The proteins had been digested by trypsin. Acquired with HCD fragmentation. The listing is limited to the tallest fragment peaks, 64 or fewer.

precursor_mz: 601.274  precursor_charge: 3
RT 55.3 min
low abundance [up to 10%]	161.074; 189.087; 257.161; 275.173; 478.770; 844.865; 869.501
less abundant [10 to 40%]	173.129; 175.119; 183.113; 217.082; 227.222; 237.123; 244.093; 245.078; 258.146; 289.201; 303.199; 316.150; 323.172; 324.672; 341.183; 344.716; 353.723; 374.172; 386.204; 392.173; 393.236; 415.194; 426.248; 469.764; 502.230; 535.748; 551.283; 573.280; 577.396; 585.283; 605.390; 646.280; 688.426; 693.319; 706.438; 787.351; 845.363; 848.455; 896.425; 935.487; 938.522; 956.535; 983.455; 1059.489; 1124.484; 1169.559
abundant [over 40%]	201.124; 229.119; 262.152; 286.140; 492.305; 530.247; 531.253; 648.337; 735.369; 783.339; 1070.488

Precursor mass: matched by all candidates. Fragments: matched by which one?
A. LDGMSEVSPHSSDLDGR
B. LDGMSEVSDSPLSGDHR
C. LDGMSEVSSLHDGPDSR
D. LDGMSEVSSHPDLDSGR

Option C: LDGMSEVSSLHDGPDSR. b and y ions with a match: 11 for A, 11 for B, 17 for C and 12 for D.

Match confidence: very strong
Matched peaks:
m/z 262.15: y2
m/z 531.25: y5
m/z 286.14: b3
m/z 1070.49: y10
m/z 783.34: y7
m/z 201.12: a2
m/z 229.12: b2
m/z 217.08: internal SE
m/z 646.28: y6
m/z 693.32: y13++
m/z 585.28: y11++
m/z 535.75: y10++
m/z 983.46: y9
m/z 392.17: y7++
m/z 1169.56: y11
m/z 787.35: y15++
m/z 896.43: y8
m/z 258.15: a3
m/z 845.36: y16++ isotope
m/z 175.12: y1
m/z 316.15: internal SEV
m/z 189.09: internal SE-CO
m/z 844.87: y16++
Further peaks fit a co-eluting peptide: VRHVITYSISPFEQK, 3+, precursor 602.00. Ions: y2 275.17, b3 393.24, b4 492.31, y4 551.28, b5 605.39, y5 648.34, b6 706.44, y6 735.37, y7 848.46, b7 869.50, y8 935.49, b8 956.54